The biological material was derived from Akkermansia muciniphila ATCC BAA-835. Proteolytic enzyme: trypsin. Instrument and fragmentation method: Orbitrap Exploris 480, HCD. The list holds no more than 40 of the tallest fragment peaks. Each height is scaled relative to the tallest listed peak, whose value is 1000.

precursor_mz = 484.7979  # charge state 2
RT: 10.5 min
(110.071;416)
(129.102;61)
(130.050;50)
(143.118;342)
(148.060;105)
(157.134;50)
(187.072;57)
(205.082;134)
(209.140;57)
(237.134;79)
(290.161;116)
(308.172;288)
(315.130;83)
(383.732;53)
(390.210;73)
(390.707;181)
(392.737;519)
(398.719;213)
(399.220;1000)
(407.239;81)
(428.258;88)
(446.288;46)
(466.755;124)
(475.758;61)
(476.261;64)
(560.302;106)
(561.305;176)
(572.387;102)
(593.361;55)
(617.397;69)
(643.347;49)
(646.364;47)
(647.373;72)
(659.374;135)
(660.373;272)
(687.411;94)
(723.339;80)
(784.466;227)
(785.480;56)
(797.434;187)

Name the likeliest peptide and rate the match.
IAPDGKIVR
Match probability: 99%

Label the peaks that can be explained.
a2	157.134
y7-H2O²⁺	383.732
y7²⁺	392.737
y8²⁺	428.258
y5	572.387
y6	687.411
y7	784.466
Likely also present: GIHVKVQGE (2+), giving y1 148.060, y2 205.082, b3 308.172, b4 407.239, y5 560.302, y6 659.374